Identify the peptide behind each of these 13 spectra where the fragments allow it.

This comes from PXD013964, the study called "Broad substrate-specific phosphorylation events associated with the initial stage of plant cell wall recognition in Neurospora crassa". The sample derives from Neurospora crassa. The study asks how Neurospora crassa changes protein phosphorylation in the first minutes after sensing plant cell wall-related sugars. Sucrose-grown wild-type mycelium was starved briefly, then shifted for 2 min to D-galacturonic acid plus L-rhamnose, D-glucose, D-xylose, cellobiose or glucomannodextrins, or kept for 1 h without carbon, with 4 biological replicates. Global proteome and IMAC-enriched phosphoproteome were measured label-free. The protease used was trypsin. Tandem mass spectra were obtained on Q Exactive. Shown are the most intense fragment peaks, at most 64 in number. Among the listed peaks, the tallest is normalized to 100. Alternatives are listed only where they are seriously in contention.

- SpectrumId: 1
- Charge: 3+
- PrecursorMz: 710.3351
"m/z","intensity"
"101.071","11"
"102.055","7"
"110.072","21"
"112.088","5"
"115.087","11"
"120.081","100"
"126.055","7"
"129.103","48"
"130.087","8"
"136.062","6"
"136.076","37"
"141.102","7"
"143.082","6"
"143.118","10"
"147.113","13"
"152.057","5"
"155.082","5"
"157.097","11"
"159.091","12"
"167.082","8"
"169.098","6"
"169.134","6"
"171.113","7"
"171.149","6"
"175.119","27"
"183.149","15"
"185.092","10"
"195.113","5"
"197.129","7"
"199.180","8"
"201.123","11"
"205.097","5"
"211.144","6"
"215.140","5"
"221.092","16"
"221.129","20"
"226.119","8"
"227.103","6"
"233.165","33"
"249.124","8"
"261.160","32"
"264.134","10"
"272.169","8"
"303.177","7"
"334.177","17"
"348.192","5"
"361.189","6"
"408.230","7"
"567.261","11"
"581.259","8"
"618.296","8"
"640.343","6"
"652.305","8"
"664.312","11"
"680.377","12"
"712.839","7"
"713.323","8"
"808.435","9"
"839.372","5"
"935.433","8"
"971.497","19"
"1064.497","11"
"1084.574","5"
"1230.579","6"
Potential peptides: {"KESLRVDS[Phospho]PTPWFDQSR with an M+1 precursor": 0.20, "KESLRVDSPT[Phospho]PWFDQSR with an M+1 precursor": 0.15, "KES[Phospho]LRVDSPTPWFDQSR with an M+1 precursor": 0.05}
Annotated peaks (first sequence):
m/z 101.07: Q immonium
m/z 102.06: E immonium
m/z 112.09: R-NH3 immonium
m/z 120.08: F immonium
m/z 159.09: W immonium
m/z 175.12: y1
m/z 652.31: y5
m/z 935.43: y7
m/z 1064.50: p 2+

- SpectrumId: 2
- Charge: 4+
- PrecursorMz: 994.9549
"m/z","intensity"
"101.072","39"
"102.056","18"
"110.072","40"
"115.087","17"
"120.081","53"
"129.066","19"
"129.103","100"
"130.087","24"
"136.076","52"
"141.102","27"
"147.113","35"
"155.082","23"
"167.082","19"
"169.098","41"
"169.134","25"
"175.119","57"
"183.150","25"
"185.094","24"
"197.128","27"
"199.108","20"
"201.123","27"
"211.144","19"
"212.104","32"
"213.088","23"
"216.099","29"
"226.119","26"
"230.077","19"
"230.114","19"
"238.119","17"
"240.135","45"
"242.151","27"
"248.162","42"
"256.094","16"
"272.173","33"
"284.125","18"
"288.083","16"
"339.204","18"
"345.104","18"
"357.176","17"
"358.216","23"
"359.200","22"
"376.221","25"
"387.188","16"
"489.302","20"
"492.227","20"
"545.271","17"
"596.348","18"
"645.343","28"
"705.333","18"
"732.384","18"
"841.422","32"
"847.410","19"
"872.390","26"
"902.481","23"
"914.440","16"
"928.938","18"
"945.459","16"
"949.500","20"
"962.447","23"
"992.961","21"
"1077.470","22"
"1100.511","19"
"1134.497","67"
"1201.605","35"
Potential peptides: {"EKEAEENEAELRDEALQTNIAGGDDLGDDDDQLQTK with an M+2 precursor": 0.90}
Mods: none
Theoretical neutral mass: 3973.7785 Da
Bond coverage: 14 of 35
Annotated peaks:
m/z 101.07: Q immonium
m/z 102.06: a1
m/z 129.10: y1-H2O
m/z 130.09: y1-NH3
m/z 147.11: y1
m/z 185.09: b3-H2O 2+
m/z 230.08: int(GGD)
m/z 240.14: b2-H2O
m/z 242.15: int(IAG)
m/z 248.16: y2
m/z 288.08: int(GDD)
m/z 345.10: int(GGDD)
m/z 357.18: int(DQL)
m/z 376.22: y3
m/z 387.19: b3
m/z 489.30: y4
m/z 732.38: y6
m/z 847.41: y7
m/z 872.39: b15 2+
m/z 928.94: b16 2+
m/z 962.45: y8
m/z 992.96: b17 2+
m/z 1077.47: y9
m/z 1100.51: b19 2+
m/z 1134.50: y10

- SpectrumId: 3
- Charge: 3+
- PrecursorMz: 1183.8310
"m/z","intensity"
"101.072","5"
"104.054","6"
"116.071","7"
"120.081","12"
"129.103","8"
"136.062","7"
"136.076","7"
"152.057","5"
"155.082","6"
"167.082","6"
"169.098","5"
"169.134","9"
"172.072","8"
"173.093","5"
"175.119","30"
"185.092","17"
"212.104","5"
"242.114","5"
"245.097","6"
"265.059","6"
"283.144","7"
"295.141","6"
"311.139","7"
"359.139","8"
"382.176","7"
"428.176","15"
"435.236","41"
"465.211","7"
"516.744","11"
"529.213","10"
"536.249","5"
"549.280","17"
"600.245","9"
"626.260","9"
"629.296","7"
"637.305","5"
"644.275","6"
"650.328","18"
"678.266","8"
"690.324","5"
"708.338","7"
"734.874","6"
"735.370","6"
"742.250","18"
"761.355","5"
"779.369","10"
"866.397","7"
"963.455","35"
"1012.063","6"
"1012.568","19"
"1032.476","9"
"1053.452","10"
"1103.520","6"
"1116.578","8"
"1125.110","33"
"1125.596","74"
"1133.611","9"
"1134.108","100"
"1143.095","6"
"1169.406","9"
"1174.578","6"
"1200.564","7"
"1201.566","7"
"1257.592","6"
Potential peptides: {"GNSGDFGMSALNLGNNQSEQGNGPAS[Phospho]PSETNPYR with an M+2 precursor": 0.90}
Mods: phosphorylation on S26
Theoretical neutral mass: 3546.4743 Da
Bond coverage: 8 of 33
Annotated peaks:
m/z 101.07: Q immonium
m/z 104.05: M immonium
m/z 120.08: F immonium
m/z 136.08: Y immonium
m/z 172.07: b2
m/z 175.12: y1
m/z 435.24: y3
m/z 516.74: y9-H3PO4 2+
m/z 549.28: y4
m/z 629.30: y12-H3PO4 2+
m/z 650.33: y5
m/z 761.36: y6-H2O
m/z 779.37: y6
m/z 866.40: y7
m/z 963.46: y8
m/z 1032.48: y9-H3PO4
m/z 1103.52: y10-H3PO4
m/z 1200.56: y11-H3PO4
m/z 1201.57: y11-H3PO4 isotope
m/z 1257.59: y12-H3PO4

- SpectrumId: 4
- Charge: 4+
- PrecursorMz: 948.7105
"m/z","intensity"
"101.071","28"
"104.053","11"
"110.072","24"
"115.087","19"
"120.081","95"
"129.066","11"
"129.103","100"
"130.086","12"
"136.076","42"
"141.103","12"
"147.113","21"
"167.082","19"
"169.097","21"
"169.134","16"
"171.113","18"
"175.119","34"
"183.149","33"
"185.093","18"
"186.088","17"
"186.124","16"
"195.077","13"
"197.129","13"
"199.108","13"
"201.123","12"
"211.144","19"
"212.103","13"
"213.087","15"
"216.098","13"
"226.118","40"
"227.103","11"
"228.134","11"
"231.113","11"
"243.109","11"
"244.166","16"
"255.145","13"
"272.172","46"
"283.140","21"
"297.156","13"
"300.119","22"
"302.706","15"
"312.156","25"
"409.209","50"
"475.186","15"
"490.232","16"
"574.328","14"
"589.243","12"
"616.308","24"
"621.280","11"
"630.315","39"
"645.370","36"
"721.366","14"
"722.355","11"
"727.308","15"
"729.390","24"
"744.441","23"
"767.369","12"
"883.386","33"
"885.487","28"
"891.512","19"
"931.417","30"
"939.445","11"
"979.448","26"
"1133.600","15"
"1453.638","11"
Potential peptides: {"KNS[Phospho]KPTSTPPGMPIMSGAVATN[Deamidated]GGPAGAGGQFVATNAIR": 0.30, "KN[Deamidated]S[Phospho]KPTSTPPGMPIMSGAVATNGGPAGAGGQFVATNAIR": 0.20}
Annotated peaks (first sequence):
m/z 101.07: Q immonium
m/z 104.05: M immonium
m/z 120.08: F immonium
m/z 175.12: y1
m/z 186.09: int(GAG)
m/z 212.10: int(GGP)
m/z 216.10: int(SGA)
m/z 226.12: b2-NH3
m/z 228.13: int(GAV)
m/z 243.11: int(GGQ)
m/z 283.14: int(GGPA)
m/z 297.16: int(PAGA)
m/z 574.33: y5
m/z 645.37: y6
m/z 744.44: y7
m/z 891.51: y8
m/z 1133.60: y11

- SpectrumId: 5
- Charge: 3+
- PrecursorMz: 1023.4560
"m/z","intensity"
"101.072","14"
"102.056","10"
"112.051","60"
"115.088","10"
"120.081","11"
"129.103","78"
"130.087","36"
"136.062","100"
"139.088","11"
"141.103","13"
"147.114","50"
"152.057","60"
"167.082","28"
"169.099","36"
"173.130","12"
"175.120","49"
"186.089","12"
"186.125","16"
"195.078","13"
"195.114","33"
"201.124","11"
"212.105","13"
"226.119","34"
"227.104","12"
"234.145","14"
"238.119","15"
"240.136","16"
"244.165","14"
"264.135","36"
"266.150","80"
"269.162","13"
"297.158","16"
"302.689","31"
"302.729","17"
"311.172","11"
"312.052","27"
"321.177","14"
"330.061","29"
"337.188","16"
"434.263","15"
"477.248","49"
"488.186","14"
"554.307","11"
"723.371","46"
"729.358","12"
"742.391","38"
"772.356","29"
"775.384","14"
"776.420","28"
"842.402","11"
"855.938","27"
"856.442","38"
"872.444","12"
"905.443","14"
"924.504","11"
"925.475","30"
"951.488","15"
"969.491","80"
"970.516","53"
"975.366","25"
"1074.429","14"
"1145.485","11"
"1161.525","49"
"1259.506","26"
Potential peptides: {"RYSDS[Phospho]TNAVANPPAPPAAAS[Phospho]PPPEDISSK with an M+1 precursor": 0.30, "RYSDST[Phospho]NAVANPPAPPAAAS[Phospho]PPPEDISSK with an M+1 precursor": 0.25, "RYS[Phospho]DSTNAVANPPAPPAAAS[Phospho]PPPEDISSK with an M+1 precursor": 0.20, "RY[Phospho]SDSTNAVANPPAPPAAAS[Phospho]PPPEDISSK with an M+1 precursor": 0.10}
Annotated peaks (first sequence):
m/z 102.06: E immonium
m/z 129.10: y1-H2O
m/z 130.09: y1-NH3
m/z 147.11: y1
m/z 234.15: y2
m/z 240.14: int(PAA)
m/z 266.15: int(PPA)
m/z 311.17: int(PAAA)
m/z 321.18: y3
m/z 337.19: int(APPA)
m/z 434.26: y4
m/z 488.19: b8 2+
m/z 723.37: y15-H3PO4 2+
m/z 772.36: y15 2+
m/z 775.38: y7
m/z 855.94: y18-H3PO4 2+
m/z 856.44: y18-H3PO4 2+ isotope
m/z 872.44: y8
m/z 951.49: y9-H2O
m/z 969.49: y9
m/z 975.37: b8
m/z 1074.43: b9
m/z 1145.49: b10
m/z 1161.53: b11-H3PO4
m/z 1259.51: b11

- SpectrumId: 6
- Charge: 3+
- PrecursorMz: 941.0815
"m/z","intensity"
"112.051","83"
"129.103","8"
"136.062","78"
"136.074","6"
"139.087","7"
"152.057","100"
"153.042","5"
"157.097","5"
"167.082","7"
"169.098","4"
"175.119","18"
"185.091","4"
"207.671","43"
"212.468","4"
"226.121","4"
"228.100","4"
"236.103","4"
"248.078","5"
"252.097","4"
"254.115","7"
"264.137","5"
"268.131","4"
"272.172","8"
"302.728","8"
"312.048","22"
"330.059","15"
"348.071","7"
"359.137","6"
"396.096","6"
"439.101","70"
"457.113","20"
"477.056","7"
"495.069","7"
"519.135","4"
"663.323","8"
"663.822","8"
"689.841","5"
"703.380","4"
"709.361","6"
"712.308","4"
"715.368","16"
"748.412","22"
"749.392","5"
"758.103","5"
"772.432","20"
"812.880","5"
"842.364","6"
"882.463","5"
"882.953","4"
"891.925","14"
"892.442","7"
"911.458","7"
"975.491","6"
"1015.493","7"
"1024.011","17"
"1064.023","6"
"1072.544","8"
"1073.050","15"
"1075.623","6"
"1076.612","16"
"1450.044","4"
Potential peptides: {"ASS[Phospho]PSS[Phospho]PPAGGSTGVSSARPSSPPPPGGAR with an M+1 precursor": 0.45, "ASS[Phospho]PS[Phospho]SPPAGGSTGVSSARPSSPPPPGGAR with an M+1 precursor": 0.15, "AS[Phospho]SPSS[Phospho]PPAGGSTGVSSARPSSPPPPGGAR with an M+1 precursor": 0.15, "ASSPS[Phospho]S[Phospho]PPAGGSTGVSSARPSSPPPPGGAR with an M+1 precursor": 0.10}
Annotated peaks (first sequence):
m/z 175.12: y1
m/z 228.10: b3-H3PO4
m/z 748.41: y8
m/z 882.95: y19 2+
m/z 911.46: y20 2+
m/z 975.49: y22 2+
m/z 1015.49: y23-NH3 2+
m/z 1024.01: y23 2+
m/z 1064.02: y24-NH3 2+
m/z 1072.54: y24 2+
m/z 1073.05: y24 2+ isotope

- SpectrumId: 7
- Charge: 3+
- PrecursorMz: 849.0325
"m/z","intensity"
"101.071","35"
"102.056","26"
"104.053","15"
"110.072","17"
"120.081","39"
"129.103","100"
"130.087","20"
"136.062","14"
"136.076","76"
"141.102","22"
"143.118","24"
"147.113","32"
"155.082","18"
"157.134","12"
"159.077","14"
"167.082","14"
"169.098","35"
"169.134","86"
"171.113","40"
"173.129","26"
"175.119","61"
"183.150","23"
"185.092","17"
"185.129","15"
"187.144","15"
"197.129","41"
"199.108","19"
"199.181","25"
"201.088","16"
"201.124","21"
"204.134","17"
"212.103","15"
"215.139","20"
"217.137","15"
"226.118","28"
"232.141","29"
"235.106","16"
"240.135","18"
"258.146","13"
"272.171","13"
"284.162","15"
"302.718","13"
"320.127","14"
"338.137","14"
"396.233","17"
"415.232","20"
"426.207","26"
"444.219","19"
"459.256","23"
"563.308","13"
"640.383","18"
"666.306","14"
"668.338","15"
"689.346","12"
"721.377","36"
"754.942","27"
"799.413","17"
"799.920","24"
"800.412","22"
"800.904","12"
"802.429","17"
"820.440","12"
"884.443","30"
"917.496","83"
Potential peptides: {"SSYMSNY[Phospho]SDNDALVPVSSASLEK with an M+1 precursor": 0.20, "SSYMS[Phospho]NYSDNDALVPVSSASLEK with an M+1 precursor": 0.15, "SSYMSNYS[Phospho]DNDALVPVSSASLEK with an M+1 precursor": 0.15}
Annotated peaks (first sequence):
m/z 102.06: E immonium
m/z 104.05: M immonium
m/z 129.10: y1-H2O
m/z 130.09: y1-NH3
m/z 136.08: Y immonium
m/z 147.11: y1
m/z 258.15: y2-H2O
m/z 284.16: int(PVS)
m/z 320.13: b3-H2O
m/z 338.14: b3
m/z 459.26: y9 2+
m/z 721.38: y7
m/z 802.43: y8-H2O
m/z 820.44: y8
m/z 917.50: y9

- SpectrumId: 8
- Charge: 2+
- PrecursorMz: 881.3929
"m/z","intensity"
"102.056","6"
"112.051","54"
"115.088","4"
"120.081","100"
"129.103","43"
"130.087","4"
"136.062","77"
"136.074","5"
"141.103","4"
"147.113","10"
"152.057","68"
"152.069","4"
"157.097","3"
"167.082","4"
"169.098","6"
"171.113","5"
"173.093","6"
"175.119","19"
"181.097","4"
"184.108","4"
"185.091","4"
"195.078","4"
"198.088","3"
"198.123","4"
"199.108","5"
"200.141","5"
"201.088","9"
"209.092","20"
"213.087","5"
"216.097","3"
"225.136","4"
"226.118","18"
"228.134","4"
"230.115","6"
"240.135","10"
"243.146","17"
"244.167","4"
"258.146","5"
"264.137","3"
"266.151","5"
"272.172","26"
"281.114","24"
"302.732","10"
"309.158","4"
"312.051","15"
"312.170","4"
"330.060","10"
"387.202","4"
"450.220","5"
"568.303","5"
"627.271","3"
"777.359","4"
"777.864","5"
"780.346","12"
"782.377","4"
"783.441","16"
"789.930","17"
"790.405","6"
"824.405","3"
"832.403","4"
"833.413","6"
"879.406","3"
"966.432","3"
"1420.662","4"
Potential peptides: {"NKS[Phospho]TGNLSVTNDSSEK with an M+1 precursor": 0.65, "NKST[Phospho]GNLSVTNDSSEK with an M+1 precursor": 0.15, "NKSTGNLS[Phospho]VTNDSSEK with an M+1 precursor": 0.10}
Annotated peaks (first sequence):
m/z 102.06: E immonium
m/z 129.10: y1-H2O
m/z 130.09: y1-NH3
m/z 147.11: y1
m/z 225.14: b2-H2O
m/z 226.12: b2-NH3
m/z 243.15: b2
m/z 258.15: y2-H2O
m/z 312.17: b3-H3PO4
m/z 450.22: y4
m/z 879.41: y8
m/z 966.43: y9
m/z 1420.66: y14-H3PO4

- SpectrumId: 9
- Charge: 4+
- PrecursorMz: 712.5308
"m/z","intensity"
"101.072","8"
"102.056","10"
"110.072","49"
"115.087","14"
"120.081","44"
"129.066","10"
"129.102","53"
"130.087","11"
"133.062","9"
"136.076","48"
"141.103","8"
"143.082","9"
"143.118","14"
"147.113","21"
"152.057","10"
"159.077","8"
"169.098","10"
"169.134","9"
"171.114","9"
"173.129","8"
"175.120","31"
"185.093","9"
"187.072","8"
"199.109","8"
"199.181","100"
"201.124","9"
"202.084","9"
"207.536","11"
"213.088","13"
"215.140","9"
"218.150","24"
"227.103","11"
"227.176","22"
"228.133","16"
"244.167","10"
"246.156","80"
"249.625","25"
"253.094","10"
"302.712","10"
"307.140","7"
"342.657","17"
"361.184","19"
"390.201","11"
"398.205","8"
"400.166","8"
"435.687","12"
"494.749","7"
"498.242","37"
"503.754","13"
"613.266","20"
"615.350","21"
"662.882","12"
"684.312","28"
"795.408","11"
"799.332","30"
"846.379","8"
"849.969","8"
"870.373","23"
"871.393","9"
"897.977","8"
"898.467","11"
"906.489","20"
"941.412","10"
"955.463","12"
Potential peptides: {"S[Phospho]SSFHRPRS[Phospho]PSMDDSAAADADHDAR with an M+1 precursor": 0.25, "SS[Phospho]SFHRPRS[Phospho]PSMDDSAAADADHDAR with an M+1 precursor": 0.10, "S[Phospho]S[Phospho]SFHRPRSPSMDDSAAADADHDAR with an M+1 precursor": 0.10, "SSS[Phospho]FHRPRS[Phospho]PSMDDSAAADADHDAR with an M+1 precursor": 0.05}
Annotated peaks (first sequence):
m/z 110.07: H immonium
m/z 120.08: F immonium
m/z 175.12: y1
m/z 246.16: y2
m/z 249.63: y4 2+
m/z 307.14: y5 2+
m/z 342.66: y6 2+
m/z 361.18: y3
m/z 400.17: y7 2+
m/z 435.69: y8 2+
m/z 498.24: y4
m/z 613.27: y5
m/z 684.31: y6
m/z 799.33: y7
m/z 870.37: y8
m/z 941.41: y9

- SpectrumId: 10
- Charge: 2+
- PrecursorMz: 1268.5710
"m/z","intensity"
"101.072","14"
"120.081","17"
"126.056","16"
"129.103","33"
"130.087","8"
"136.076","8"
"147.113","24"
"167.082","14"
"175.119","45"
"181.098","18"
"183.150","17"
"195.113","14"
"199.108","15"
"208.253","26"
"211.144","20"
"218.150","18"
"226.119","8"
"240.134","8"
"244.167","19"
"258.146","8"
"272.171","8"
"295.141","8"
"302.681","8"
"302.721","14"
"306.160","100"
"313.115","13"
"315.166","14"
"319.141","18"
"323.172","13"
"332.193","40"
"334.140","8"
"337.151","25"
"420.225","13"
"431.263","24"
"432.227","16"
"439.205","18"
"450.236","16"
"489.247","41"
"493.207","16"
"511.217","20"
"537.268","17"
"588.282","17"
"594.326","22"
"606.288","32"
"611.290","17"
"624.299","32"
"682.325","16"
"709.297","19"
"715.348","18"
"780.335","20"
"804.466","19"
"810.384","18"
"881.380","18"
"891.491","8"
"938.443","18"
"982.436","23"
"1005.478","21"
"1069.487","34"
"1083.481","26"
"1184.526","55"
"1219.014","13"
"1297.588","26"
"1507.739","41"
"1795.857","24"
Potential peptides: {"SSSS[Phospho]PTISSNPLLTTTTANSSDMR with an M+1 precursor": 0.40, "S[Phospho]SSSPTISSNPLLTTTTANSSDMR with an M+1 precursor": 0.30, "SSS[Phospho]SPTISSNPLLTTTTANSSDMR with an M+1 precursor": 0.10, "SS[Phospho]SSPTISSNPLLTTTTANSSDMR with an M+1 precursor": 0.05}
Annotated peaks (first sequence):
m/z 175.12: y1
m/z 306.16: y2
m/z 709.30: y6
m/z 780.34: y7
m/z 881.38: y8
m/z 982.44: y9
m/z 1083.48: y10
m/z 1184.53: y11
m/z 1297.59: y12
m/z 1507.74: y14
m/z 1795.86: y17

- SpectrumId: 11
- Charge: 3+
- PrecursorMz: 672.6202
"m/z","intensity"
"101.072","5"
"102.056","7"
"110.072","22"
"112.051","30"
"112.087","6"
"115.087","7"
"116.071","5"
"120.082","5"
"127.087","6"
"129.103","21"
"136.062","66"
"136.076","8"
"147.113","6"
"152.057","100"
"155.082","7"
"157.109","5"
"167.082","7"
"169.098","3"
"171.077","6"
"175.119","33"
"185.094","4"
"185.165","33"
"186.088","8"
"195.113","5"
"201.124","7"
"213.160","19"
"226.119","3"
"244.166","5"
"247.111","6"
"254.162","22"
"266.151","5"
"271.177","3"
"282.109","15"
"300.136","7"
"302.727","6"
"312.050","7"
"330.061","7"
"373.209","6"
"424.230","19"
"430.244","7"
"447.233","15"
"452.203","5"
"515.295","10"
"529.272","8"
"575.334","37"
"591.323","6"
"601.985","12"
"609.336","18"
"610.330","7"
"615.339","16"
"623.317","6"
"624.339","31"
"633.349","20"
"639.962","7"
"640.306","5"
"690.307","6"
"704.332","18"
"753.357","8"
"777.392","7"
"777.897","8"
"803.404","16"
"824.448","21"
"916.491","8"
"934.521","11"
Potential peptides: no reliable match

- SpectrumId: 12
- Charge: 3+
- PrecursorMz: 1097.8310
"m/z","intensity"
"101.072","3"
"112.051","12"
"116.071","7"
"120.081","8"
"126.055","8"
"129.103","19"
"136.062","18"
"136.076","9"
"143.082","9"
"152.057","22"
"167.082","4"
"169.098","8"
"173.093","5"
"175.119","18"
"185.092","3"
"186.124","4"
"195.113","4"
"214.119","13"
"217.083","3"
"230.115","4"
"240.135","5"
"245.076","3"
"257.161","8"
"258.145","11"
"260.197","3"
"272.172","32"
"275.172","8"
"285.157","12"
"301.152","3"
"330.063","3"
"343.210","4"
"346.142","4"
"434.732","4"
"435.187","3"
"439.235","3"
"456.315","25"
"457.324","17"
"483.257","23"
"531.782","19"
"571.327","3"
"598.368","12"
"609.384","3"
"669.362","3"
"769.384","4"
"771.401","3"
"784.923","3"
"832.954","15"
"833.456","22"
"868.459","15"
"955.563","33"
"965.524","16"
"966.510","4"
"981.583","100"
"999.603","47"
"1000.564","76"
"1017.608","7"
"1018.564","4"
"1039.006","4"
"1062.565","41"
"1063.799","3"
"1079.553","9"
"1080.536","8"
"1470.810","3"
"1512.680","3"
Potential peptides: {"AAAAATQMSSKPDNSTATQS[Phospho]GGNPPPAEDLAPR with an M+2 precursor": 0.45, "AAAAATQMSSKPDNSTAT[Phospho]QSGGNPPPAEDLAPR with an M+2 precursor": 0.10, "AAAAATQMSS[Phospho]KPDNSTATQSGGNPPPAEDLAPR with an M+2 precursor": 0.05, "AAAAATQMS[Phospho]SKPDNSTATQSGGNPPPAEDLAPR with an M+2 precursor": 0.05}
Annotated peaks (first sequence):
m/z 101.07: Q immonium
m/z 143.08: b2
m/z 175.12: y1
m/z 186.12: a3
m/z 214.12: b3
m/z 257.16: a4
m/z 272.17: y2
m/z 285.16: b4
m/z 301.15: int(ATQ)
m/z 343.21: y3
m/z 434.73: y8 2+
m/z 439.24: b6-H2O
m/z 483.26: y9 2+
m/z 531.78: y10 2+
m/z 571.33: y5
m/z 771.40: y7
m/z 868.46: y8
m/z 1062.57: y10

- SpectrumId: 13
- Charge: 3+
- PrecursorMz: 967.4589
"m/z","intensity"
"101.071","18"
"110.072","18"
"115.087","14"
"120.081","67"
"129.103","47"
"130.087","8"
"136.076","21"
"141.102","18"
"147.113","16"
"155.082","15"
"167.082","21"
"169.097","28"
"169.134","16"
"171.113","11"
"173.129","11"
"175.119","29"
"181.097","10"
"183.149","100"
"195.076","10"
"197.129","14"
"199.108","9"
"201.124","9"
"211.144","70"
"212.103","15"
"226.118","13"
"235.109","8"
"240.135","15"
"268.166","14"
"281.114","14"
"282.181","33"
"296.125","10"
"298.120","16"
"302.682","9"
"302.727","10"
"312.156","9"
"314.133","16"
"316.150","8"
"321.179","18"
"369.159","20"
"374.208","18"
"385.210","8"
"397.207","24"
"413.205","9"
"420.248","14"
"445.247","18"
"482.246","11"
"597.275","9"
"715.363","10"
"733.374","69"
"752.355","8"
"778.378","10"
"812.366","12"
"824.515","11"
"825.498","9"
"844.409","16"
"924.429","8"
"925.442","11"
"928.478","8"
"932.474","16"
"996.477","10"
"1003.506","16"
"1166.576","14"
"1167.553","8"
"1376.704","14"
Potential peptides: {"S[Phospho]MPALDSAGLAM[Oxidation]PLAPLYAAQPTDVSSK with an M+2 precursor": 0.85, "SMPALDS[Phospho]AGLAM[Oxidation]PLAPLYAAQPTDVSSK with an M+2 precursor": 0.10}
Mods: phosphorylation on S1 and oxidation on M12
Theoretical neutral mass: 2897.3592 Da
Bond coverage: 8 of 27
Annotated peaks (first sequence):
m/z 101.07: Q immonium
m/z 129.10: y1-H2O
m/z 130.09: y1-NH3
m/z 136.08: Y immonium
m/z 147.11: y1
m/z 282.18: int(PAL)
m/z 298.12: b3-H3PO4
m/z 316.15: int(LDS)
m/z 321.18: y3
m/z 369.16: b4-H3PO4
m/z 374.21: int(PLY)
m/z 397.21: int(PALD)
m/z 413.21: int(PTDV)
m/z 420.25: y4
m/z 445.25: int(APLY)
m/z 482.25: b5-H3PO4
m/z 597.28: b6-H3PO4
m/z 715.36: y7-H2O
m/z 733.37: y7
m/z 812.37: b9-H3PO4
m/z 844.41: y8-NH3
m/z 925.44: b10-H3PO4
m/z 932.47: y9
m/z 996.48: b11-H3PO4
m/z 1003.51: y10
m/z 1166.58: y11
m/z 1376.70: y13